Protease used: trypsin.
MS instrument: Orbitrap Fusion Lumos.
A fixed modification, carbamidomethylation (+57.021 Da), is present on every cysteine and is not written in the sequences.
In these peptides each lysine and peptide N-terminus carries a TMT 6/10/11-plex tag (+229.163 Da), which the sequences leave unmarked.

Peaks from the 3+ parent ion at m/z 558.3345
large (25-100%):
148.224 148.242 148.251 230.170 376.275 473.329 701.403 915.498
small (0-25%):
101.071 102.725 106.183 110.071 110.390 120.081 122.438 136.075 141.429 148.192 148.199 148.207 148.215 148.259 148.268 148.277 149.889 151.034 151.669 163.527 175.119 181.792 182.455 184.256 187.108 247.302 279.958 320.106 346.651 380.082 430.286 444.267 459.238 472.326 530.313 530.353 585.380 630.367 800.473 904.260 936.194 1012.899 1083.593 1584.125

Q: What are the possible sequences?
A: SLEAAVDVSVPK [high]

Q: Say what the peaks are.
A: whole tag = 230.170; y1 = 376.275; b2 = 430.286; y2 = 473.329; b4 = 630.367; b5 = 701.403; b6 = 800.473; b7 = 915.498; b9-H2O = 1083.593

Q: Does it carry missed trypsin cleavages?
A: None were missed.

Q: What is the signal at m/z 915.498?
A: m/z 915.498, ion b7, the first 7 residues (SLEAAVD), charge 1+.